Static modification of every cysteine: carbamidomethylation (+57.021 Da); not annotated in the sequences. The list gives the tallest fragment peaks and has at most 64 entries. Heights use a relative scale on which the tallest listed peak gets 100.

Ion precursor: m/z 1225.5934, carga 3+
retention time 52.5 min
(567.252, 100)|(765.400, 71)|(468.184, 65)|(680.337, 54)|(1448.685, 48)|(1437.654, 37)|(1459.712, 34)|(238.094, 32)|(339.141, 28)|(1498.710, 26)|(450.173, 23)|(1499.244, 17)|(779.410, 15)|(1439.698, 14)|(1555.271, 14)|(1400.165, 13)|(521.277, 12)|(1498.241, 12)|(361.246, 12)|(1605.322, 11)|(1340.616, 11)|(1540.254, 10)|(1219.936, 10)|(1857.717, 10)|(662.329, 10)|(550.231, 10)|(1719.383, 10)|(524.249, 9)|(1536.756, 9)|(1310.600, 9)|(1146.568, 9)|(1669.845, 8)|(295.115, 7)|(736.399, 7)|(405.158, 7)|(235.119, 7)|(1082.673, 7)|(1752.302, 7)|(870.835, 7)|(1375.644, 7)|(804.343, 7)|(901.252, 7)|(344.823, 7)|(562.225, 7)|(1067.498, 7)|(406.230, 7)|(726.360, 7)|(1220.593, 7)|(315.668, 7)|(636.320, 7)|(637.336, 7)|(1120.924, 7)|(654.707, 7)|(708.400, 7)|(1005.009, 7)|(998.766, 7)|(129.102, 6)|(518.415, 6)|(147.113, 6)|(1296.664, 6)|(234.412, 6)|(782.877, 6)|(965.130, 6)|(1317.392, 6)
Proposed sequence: (carb)-GHTEVIVPHLTESYNSHRDPPEEEIPFCTLK (0.90)
Calculated mass: 3673.7471 Da | Precursor mass error: +3.1 ppm | Explained intensity: 59% | Taxon: Homo sapiens
Fragment matches:
y1-H2O 129.102
y1 147.113
int(PH) 235.119
b2 238.094
b3 339.141
y3 361.246
int(PFC) 405.158
b4-H2O 450.173
b4 468.184
y4 521.277
b5 567.252
b6-H2O 662.329
b6 680.337
y6 765.400
b7 779.410
y29 3+ 1146.568
y23 2+ 1400.165
y24-H2O 2+ 1439.698
y24 2+ 1448.685
y12 1459.712

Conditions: Origin (species): Homo sapiens. Recorded for this sample: clinical group: histologically normal; time: adult; material: monocytes; extract: basic reversed-phase peptide fractionation; method: basic reversed-phase fractionation, LTQ Orbitrap Elite; fraction: 10. The protease used was trypsin. Spectra were acquired by HCD fragmentation.